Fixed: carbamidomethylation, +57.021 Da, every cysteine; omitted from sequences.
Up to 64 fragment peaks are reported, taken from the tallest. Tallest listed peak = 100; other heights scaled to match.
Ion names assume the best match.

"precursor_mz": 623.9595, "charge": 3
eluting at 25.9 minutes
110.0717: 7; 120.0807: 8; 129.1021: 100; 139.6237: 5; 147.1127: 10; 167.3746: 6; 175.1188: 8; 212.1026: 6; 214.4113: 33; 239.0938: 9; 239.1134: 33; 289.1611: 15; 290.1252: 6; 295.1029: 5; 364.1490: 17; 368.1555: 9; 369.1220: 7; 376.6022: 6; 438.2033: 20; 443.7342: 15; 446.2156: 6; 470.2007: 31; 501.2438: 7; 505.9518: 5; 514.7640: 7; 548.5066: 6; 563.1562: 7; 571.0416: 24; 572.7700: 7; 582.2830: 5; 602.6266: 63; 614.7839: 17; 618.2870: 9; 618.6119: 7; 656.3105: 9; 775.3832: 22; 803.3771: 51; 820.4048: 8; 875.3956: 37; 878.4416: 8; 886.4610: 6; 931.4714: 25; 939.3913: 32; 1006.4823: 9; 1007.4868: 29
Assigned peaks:
y1 +R: 175.1188
y2 +N: 289.1611
y7: 939.3913
y7^2: 470.2007
b6: 656.3105
b7 +F: 803.3771
b8 +K: 931.4714
b9^2 +P: 514.7640
y4-CH4SO: 501.2438
y7-CH4SO: 875.3956
y7-CH4SO^2: 438.2033
a7: 775.3832
precursor-CH4SO^3: 602.6266
precursor-NH3^3: 618.2870
immonium F: 120.0807
Match: RQQEGGFKPNYM(+15.99)ENR, high
Error: -1.1 ppm; Intensity explained: 45%; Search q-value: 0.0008; Protein match: Paraspeckle component 1 (Pspc1, Q8R326); Residues: 373-387; Residues whose order the peaks leave open: R1-G6, N10-E13

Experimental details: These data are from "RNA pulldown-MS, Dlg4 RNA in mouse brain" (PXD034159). The sample is from Mus musculus. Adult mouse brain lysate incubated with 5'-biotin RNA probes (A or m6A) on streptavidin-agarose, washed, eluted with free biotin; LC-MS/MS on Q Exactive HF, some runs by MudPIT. Conditions of this sample: material: brain lysate; extract: RNA pulldown eluate (biotin elution). The sample was digested using trypsin. Instrument = Q Exactive HF.